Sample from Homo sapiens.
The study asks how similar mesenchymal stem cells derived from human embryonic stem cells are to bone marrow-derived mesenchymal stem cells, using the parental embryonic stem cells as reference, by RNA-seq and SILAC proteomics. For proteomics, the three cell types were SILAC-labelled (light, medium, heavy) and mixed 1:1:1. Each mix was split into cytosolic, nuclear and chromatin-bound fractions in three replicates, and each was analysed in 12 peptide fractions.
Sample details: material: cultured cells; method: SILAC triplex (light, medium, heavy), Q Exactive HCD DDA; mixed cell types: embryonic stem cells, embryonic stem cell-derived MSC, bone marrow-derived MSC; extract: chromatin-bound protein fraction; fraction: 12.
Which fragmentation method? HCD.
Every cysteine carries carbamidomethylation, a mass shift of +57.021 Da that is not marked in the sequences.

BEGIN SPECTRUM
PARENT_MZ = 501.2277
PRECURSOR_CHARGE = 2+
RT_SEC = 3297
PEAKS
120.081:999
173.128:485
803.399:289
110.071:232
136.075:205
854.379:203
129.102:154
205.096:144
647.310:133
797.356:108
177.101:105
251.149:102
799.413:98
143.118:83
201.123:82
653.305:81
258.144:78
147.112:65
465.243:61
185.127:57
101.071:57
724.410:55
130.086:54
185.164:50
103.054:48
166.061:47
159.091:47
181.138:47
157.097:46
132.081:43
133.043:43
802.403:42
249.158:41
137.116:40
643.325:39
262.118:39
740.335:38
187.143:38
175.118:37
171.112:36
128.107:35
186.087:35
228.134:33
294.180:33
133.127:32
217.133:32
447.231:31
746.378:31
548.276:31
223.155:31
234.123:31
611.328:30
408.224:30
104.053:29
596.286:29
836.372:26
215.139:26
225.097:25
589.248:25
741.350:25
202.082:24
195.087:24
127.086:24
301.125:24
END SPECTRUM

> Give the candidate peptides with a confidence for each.
FGGSGMGNFK
Certainty: confident

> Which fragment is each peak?
120.081 [imm(F)]; 854.379 [y9]; 129.102 [y1-H2O]; 205.096 [b2]; 797.356 [y8]; 177.101 [a2]; 653.305 [y6]; 147.112 [y1]; 465.243 [y4]; 130.086 [y1-NH3]; 262.118 [b3]; 740.335 [y7]; 294.180 [y2]; 447.231 [y4-H2O]; 234.123 [a3]; 408.224 [y3]; 104.053 [imm(M)]; 596.286 [y5]; 836.372 [y9-H2O]; 202.082 [GGS internal]